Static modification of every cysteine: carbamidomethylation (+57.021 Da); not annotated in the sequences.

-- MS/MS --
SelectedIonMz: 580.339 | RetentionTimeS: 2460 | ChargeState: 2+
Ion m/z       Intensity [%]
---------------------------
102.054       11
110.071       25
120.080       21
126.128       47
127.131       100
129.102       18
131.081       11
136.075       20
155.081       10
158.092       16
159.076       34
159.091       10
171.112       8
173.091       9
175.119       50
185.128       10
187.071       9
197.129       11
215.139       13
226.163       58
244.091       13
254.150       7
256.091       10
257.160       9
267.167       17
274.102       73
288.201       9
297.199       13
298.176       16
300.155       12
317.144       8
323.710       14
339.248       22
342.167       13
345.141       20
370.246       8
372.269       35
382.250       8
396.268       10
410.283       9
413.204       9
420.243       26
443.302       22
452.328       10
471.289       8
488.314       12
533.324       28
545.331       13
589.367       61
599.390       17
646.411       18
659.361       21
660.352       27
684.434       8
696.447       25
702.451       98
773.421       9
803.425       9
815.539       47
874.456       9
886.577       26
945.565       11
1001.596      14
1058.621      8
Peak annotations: 175.119: y1, 488.314: y4, 589.367: y5, 702.451: y6, 815.539: y7, 886.577: y8, 1001.596: y9, 1058.621: y10, 159.076: b2, 274.102: b3, 345.141: b4, 158.092: y1-NH3, 257.160: y2-NH3, 370.246: y3-NH3, 471.289: y4-NH3, 684.434: y6-H2O, 256.091: b3-H2O, 131.081: a2, 317.144: a4, 244.091: int. GDA, 300.155: int. DAL
Likeliest peptide: TGDALLTTLVR
Confidence: confident
Modifications: none | Matched intensity: 40% | Bond coverage: 8 of 10 | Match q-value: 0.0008 | Protein: N-acetyltransferase (KCV87_11475, A0AA45LBA1) | Species: Actinosynnema pretiosum | Observed mass: 1158.663 Da

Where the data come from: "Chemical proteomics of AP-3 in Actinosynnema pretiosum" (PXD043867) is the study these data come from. Sample from Actinosynnema pretiosum. Sample conditions: strain: ATCC 31280; material: mycelium cell lysate; genotype: wild type; extract: photoaffinity probe pull-down, streptavidin enrichment; tmt mix: dead-YNE control probe (126) and QG-YNE AP-3 probe (127). For digestion, trypsin was used. Peptides were fragmented with HCD and the spectra were recorded on Orbitrap Fusion Lumos.